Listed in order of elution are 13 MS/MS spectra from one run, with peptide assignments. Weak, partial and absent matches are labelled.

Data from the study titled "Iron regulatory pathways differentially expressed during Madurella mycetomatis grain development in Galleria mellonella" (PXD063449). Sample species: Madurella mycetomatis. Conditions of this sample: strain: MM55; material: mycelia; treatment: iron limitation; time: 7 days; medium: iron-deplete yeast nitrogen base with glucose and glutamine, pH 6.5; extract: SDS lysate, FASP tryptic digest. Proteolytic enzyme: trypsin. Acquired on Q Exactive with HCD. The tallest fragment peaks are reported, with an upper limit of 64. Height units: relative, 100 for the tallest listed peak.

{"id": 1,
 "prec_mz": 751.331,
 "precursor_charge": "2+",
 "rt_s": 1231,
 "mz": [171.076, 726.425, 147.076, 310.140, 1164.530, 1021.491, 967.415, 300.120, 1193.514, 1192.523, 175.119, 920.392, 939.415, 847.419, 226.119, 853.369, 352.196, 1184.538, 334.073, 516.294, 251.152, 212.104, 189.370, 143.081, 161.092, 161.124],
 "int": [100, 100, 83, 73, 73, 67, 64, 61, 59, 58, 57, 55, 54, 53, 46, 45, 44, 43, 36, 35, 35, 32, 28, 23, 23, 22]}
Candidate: STEYTDRNPQYQ 90%
Formula: C63H92N18O25
Fragment assignments:
* 147.08 = y1
* 161.09 = a2
* 171.08 = b2-H2O
* 212.10 = int(NP)
* 226.12 = int(PQ)
* 300.12 = b3-H2O
* 310.14 = y2
* 853.37 = b7
* 939.42 = a8
* 967.42 = b8
* 1164.53 = a10
* 1184.54 = y9
* 1192.52 = b10

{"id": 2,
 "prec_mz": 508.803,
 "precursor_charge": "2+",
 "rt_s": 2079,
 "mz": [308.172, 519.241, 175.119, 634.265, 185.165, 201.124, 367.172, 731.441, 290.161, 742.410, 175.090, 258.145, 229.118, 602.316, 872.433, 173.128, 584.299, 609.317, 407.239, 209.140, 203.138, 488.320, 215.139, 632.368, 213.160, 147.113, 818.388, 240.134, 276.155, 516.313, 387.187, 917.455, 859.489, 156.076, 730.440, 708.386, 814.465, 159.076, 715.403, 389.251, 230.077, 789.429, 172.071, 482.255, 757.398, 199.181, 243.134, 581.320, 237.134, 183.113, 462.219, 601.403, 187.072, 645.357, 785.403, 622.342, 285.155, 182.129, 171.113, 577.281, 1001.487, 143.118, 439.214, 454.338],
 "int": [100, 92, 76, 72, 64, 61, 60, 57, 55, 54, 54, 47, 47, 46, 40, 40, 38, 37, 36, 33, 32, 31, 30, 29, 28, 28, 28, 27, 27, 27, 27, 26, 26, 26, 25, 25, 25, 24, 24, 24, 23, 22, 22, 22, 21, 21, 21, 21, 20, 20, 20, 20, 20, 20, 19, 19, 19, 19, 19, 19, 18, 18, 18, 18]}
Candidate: VLKLESGSLA 35% / something else 65%
Fragment assignments:
* 185.17 = a2
* 203.14 = y2
* 213.16 = b2
* 454.34 = b4
* 814.47 = b8

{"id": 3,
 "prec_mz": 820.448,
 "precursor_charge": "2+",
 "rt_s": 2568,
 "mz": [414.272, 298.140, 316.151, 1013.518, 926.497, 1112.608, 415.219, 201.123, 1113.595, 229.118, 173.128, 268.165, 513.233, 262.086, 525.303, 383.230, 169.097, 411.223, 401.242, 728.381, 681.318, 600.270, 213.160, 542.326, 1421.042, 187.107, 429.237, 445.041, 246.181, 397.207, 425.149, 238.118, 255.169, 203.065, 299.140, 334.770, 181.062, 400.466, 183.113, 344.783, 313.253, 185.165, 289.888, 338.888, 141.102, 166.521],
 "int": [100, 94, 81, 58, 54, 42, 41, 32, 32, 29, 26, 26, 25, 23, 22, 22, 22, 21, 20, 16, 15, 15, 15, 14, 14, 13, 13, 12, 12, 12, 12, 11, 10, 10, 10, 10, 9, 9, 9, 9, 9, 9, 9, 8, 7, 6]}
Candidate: LDSLVVSPTGEQPAVK 99%
Formula: C72H122N18O25
Fragment assignments:
* 141.10 = int(PA-CO)
* 169.10 = int(PA)
* 185.17 = int(LV-CO)
* 187.11 = int(VS)
* 201.12 = a2
* 203.07 = int(DS)
* 213.16 = int(LV)
* 229.12 = b2
* 246.18 = y2
* 268.17 = int(PAV)
* 298.14 = b3-H2O
* 316.15 = b3
* 383.23 = int(VVSP)
* 401.24 = a4
* 411.22 = b4-H2O
* 414.27 = y4
* 415.22 = y8²⁺
* 429.24 = b4
* 513.23 = int(PTGEQ)
* 525.30 = y5-NH3
* 542.33 = y5
* 728.38 = y7
* 926.50 = y9
* 1013.52 = y10
* 1112.61 = y11

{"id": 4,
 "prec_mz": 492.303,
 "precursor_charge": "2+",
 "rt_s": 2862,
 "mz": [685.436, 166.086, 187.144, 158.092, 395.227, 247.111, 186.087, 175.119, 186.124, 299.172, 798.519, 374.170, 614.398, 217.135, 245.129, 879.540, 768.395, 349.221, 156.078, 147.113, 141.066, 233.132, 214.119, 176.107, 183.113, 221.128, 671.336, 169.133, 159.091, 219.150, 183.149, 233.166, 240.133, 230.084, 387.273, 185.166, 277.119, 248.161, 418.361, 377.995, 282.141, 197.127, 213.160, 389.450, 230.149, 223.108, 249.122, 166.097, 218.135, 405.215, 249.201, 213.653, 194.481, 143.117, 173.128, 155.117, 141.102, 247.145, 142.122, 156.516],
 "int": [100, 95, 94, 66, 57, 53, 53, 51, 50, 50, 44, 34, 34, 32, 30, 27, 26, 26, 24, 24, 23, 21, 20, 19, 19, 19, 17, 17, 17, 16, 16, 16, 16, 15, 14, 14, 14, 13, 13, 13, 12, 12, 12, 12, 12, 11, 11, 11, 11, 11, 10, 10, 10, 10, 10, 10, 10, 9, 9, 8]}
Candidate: NAIANLLVR 98%
Formula: C43H78N14O12
Fragment assignments:
* 158.09 = a2
* 175.12 = y1
* 186.09 = b2
* 299.17 = b3
* 387.27 = y3
* 614.40 = y5
* 685.44 = y6
* 798.52 = y7

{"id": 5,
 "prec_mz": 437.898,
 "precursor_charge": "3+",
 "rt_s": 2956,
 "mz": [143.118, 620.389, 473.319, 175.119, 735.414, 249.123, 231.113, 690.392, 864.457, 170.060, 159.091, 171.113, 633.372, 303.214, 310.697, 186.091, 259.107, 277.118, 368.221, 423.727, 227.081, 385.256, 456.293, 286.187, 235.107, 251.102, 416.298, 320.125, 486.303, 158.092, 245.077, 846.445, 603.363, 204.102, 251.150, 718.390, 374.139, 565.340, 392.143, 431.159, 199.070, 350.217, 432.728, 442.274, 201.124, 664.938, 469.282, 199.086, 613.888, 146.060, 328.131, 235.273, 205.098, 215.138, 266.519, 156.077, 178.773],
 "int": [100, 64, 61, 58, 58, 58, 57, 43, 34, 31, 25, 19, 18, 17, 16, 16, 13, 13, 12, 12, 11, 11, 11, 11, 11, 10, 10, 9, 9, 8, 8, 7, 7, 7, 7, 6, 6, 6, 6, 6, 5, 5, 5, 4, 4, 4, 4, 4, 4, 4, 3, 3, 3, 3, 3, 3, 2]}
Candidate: GLEFEDFGLKR with an M+1 precursor 99%
Formula: C60H91N15O18
Fragment assignments:
* 143.12 = a2
* 158.09 = y1-NH3
* 171.11 = b2
* 175.12 = y1
* 205.10 = int(FG)
* 245.08 = int(ED)
* 249.12 = int(EF-CO)
* 259.11 = int(EF-H2O)
* 277.12 = int(EF)
* 286.19 = y2-NH3
* 303.21 = y2
* 310.70 = y5²⁺
* 320.13 = int(DFG)
* 392.14 = int(FED)
* 416.30 = y3
* 423.73 = y7-H2O²⁺
* 432.73 = y7²⁺
* 456.29 = y4-NH3
* 473.32 = y4
* 603.36 = y5-NH3
* 620.39 = y5
* 718.39 = y6-NH3
* 735.41 = y6
* 846.45 = y7-H2O
* 864.46 = y7

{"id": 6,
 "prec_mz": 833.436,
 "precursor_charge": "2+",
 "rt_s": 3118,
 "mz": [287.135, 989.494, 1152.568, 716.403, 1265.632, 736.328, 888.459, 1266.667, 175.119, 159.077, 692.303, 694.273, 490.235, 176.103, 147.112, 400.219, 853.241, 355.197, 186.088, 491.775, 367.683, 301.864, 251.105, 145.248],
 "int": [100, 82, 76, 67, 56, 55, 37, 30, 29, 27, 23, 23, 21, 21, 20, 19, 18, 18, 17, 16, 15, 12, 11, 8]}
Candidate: TGQILYTGDILNNSR with an M+1 precursor 99%
Formula: C71H117N21O25
Fragment assignments:
* 159.08 = b2
* 175.12 = y1
* 186.09 = int(GQ)
* 287.14 = b3
* 400.22 = b4
* 490.24 = y4
* 716.40 = y6
* 888.46 = y8
* 989.49 = y9
* 1152.57 = y10
* 1265.63 = y11

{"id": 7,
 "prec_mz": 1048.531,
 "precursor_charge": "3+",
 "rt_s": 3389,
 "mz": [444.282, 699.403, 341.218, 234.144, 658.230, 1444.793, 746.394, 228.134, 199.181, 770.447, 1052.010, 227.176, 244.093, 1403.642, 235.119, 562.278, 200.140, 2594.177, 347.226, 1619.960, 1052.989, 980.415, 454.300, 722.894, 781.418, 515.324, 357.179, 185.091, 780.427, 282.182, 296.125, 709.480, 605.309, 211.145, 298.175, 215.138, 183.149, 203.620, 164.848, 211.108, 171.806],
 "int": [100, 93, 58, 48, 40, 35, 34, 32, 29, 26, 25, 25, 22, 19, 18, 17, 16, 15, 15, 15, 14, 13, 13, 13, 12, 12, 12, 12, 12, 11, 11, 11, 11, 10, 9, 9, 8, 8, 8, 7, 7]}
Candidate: ILNLNETLEPSENDDPHANAALAPSAPISK with an M+2 precursor 75% / ILNLNETLEPSEN[Deamidated]DDPHANAALAPSAPISK with an M+1 precursor 10%
Fragment assignments for the first candidate:
* 183.15 = int(PI-CO)
* 185.09 = int(PS)
* 199.18 = a2
* 200.14 = int(LN-CO)
* 211.15 = int(PI)
* 215.14 = int(TL)
* 227.18 = b2
* 228.13 = int(LN)
* 234.14 = y2
* 235.12 = int(PH)
* 244.09 = int(NE)
* 282.18 = int(LAP)
* 298.18 = int(PIS)
* 341.22 = b3
* 347.23 = y3
* 357.18 = int(LNE)
* 444.28 = y4
* 454.30 = b4
* 515.32 = y5
* 658.23 = int(PSENDD)
* 699.40 = y7
* 722.89 = y15²⁺
* 770.45 = y8
* 780.43 = y16²⁺
* 781.42 = b7-NH3
* 1444.79 = y15

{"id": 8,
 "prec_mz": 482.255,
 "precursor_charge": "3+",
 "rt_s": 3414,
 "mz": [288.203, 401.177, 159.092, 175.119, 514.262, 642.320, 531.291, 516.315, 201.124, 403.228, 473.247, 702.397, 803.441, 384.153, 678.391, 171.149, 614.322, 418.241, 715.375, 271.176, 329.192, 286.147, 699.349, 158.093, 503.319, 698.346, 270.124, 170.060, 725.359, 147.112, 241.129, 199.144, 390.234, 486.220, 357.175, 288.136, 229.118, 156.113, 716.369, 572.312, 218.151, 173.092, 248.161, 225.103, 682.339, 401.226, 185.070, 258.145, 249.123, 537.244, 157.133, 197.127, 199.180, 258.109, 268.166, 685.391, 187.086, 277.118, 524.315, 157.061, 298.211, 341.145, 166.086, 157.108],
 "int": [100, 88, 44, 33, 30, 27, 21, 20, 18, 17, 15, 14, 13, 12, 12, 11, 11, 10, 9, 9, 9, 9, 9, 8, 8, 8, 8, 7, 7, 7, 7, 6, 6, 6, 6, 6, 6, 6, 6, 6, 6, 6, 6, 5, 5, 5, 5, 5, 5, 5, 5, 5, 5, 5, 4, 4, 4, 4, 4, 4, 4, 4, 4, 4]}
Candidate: REDLQTWLDLR 99%
Formula: C63H101N19O20
Fragment assignments:
* 157.11 = y1-H2O
* 158.09 = y1-NH3
* 159.09 = imm(W)
* 175.12 = y1
* 201.12 = int(DL-CO)
* 229.12 = int(DL)
* 249.12 = b4-NH3²⁺
* 270.12 = int(TW-H2O)
* 271.18 = y2-NH3
* 286.15 = b2
* 288.14 = int(TW)
* 288.20 = y2
* 357.18 = int(DLQ)
* 384.15 = b3-NH3
* 401.18 = b3
* 403.23 = y3
* 486.22 = int(EDLQ)
* 514.26 = b4
* 516.32 = y4
* 614.32 = a5
* 642.32 = b5
* 702.40 = y5
* 725.36 = b6-H2O
* 803.44 = y6

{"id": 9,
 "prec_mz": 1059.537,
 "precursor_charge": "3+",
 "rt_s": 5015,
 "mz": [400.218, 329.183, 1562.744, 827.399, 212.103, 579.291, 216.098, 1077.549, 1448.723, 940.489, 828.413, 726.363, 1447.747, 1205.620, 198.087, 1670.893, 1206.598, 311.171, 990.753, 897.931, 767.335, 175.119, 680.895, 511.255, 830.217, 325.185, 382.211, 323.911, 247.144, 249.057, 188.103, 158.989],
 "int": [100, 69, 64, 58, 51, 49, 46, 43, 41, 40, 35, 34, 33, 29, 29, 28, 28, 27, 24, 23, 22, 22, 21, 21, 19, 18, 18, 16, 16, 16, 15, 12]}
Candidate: NTLAVFTQPNLGEEVDLEQHITFGEFAR with an M+1 precursor 85% / something else 15%
Formula: C142H215N37O46
Fragment assignments:
* 175.12 = y1
* 188.10 = a2
* 198.09 = b2-H2O
* 212.10 = int(PN)
* 216.10 = b2
* 247.14 = int(VF)
* 311.17 = b3-H2O
* 325.19 = int(PNL)
* 329.18 = b3
* 382.21 = b4-H2O
* 400.22 = b4
* 511.26 = int(PNLGE)
* 579.29 = y5
* 726.36 = y6
* 827.40 = y7
* 940.49 = y8
* 1077.55 = y9
* 1205.62 = y10
* 1206.60 = y21-NH3²⁺
* 1447.75 = y12
* 1562.74 = y13

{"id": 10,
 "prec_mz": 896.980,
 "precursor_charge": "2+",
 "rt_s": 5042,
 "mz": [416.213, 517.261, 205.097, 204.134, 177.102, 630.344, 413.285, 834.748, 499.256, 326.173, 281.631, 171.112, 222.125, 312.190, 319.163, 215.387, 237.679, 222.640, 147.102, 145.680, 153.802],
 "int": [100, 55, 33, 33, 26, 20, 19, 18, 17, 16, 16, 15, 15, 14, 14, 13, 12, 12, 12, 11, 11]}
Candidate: GFGSLGLMTSVLITPDGK 90%
Formula: C80H133N19O25S
Fragment assignments:
* 171.11 = int(LG)
* 177.10 = a2
* 204.13 = y2
* 205.10 = b2
* 312.19 = int(ITP)
* 319.16 = y3
* 416.21 = y4
* 517.26 = y5
* 630.34 = y6

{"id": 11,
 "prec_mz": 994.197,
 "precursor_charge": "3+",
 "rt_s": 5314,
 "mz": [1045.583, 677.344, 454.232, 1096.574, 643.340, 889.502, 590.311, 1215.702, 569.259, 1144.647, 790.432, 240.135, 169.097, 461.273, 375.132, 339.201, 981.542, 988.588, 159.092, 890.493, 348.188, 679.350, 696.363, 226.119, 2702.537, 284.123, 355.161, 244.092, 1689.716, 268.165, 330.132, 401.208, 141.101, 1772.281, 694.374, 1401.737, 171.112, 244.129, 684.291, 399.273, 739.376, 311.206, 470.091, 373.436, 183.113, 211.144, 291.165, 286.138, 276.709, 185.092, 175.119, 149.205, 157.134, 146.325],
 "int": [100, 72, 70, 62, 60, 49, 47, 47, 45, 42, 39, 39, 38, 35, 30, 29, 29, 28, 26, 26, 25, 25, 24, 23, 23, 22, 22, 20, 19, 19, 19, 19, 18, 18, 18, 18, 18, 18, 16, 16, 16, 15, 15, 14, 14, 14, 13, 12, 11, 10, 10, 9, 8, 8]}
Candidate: ATLDKNPQLDPAAVDDVAVGVVLSELGGSK with an M+2 precursor 90%
Formula: C129H216N34O46
Fragment assignments:
* 141.10 = int(PA-CO)
* 169.10 = int(PA)
* 171.11 = int(AV)
* 226.12 = int(PQ)
* 240.14 = int(PAA)
* 244.13 = int(DK)
* 268.17 = b3-H2O
* 284.12 = int(DPA)
* 286.14 = int(AVD)
* 291.17 = y3
* 330.13 = int(VDD)
* 339.20 = int(PQL)
* 348.19 = y4
* 355.16 = int(DPAA)
* 401.21 = b4
* 454.23 = int(PQLD)
* 461.27 = y5
* 569.26 = int(PAAVDD)
* 590.31 = y6
* 643.34 = b6
* 677.34 = y7
* 790.43 = y8
* 889.50 = y9
* 981.54 = b9
* 1045.58 = y11
* 1096.57 = b10
* 1144.65 = y12
* 1215.70 = y13

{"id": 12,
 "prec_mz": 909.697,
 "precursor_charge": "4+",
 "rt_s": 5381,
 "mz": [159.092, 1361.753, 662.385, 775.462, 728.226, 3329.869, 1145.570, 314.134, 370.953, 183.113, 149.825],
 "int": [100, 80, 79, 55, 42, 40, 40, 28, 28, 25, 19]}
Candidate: FSAGTVAPGSGVWLQGC[Carbamidomethyl]C[Carbamidomethyl]EATHGLSDTLLSVLSTR with an M+1 precursor 60% / something else 40%
Fragment assignments:
* 159.09 = imm(W)
* 662.39 = y6
* 775.46 = y7
* 1361.75 = y13

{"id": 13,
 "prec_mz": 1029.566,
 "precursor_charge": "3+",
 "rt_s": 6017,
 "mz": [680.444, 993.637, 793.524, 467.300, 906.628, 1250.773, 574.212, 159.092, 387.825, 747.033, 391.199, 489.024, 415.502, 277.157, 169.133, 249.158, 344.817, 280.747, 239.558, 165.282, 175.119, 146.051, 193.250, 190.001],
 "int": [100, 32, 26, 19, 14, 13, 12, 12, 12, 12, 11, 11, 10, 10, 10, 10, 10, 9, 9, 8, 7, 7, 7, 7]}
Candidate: LYNLDIVQLHGDEPVEWASLIPVPVIR with an M+1 precursor 90%
Formula: C144H225N35O40
Fragment assignments:
* 159.09 = imm(W)
* 175.12 = y1
* 249.16 = a2
* 277.16 = b2
* 391.20 = b3
* 467.30 = y4-NH3
* 680.44 = y6
* 793.52 = y7
* 906.63 = y8
* 993.64 = y9
* 1250.77 = y11